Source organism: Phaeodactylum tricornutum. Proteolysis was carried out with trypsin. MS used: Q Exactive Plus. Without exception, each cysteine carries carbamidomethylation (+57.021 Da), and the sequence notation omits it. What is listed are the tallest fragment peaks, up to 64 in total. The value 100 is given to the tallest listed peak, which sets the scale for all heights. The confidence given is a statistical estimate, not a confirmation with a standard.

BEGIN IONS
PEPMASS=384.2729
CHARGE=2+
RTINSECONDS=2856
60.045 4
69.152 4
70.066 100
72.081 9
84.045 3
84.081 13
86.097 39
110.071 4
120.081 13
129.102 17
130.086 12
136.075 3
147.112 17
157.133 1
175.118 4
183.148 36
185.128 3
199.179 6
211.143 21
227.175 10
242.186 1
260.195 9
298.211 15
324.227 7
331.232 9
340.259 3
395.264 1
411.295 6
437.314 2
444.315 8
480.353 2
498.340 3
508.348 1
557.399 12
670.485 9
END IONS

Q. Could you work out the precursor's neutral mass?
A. 766.531 Da, obtained as 2 × (m/z − 1.00728).

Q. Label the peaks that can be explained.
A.
147.11 y1 +K
260.20 y2 +L
331.23 y3 +A
444.32 y4 +L
557.40 y5 +I
670.49 y6 +L
211.14 b2 +PL
324.23 b3 +I
437.31 b4 +L
508.35 b5 +A
129.10 y1-18
130.09 y1-17
242.19 y2-18
183.15 a2
480.35 a5
157.13 internal-LA-28
185.13 internal-LA
199.18 internal-LI-28
227.18 internal-LI
298.21 internal-ILA
340.26 internal-LIL
411.30 internal-LILA
70.07 P immonium
84.08 K-17 immonium
86.10 L/I immonium

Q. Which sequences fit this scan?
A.
  PLILALK: 0.99

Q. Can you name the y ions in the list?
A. y1, y2, y3, y4, y5 and y6.

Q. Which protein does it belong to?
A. Plastid Omp85-like protein (D6N169), residues 563 to 569 (other genes whose proteins hold it: 1).